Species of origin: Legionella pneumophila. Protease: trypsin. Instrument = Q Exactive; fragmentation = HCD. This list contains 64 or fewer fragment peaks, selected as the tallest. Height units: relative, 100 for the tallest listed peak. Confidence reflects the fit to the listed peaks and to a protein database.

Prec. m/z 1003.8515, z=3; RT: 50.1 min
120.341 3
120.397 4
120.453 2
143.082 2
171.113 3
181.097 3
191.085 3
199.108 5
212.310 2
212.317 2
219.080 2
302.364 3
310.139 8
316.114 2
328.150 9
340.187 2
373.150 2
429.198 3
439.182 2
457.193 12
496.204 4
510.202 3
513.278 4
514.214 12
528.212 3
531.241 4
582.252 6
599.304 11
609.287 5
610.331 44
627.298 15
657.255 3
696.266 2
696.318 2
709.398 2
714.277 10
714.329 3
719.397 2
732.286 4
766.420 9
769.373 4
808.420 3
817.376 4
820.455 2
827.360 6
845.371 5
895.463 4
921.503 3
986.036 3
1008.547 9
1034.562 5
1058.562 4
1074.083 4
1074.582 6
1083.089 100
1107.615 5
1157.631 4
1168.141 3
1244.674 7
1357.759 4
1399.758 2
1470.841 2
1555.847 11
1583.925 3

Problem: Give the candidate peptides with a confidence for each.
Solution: SMPTEEGIPPSANDLLLHVLEGVPPPGSR
Estimated probability: 99%

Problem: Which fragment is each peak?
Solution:
171.11: internal GI
181.10: internal PT-H2O
191.09: a2
199.11: internal PT
219.08: b2
310.14: internal PTE-H2O
316.11: internal EEG
328.15: internal PTE
429.20: internal EEGI
457.19: internal PTEE
513.28: y5
514.21: internal PTEEG
528.21: b5-H2O
582.25: internal PPSAND
610.33: y6
627.30: internal PTEEGI
657.26: b6-H2O
709.40: y7
714.28: b7-H2O
732.29: b7
766.42: y8
817.38: a8
827.36: b8-H2O
845.37: b8
895.46: y9
986.04: y19(2+)
1008.55: y10
1034.56: y20(2+)
1074.08: y21-H2O(2+)
1074.58: y21-NH3(2+)
1083.09: y21(2+)
1107.62: y11
1168.14: y23(2+)
1244.67: y12
1357.76: y13
1470.84: y14
1583.93: y15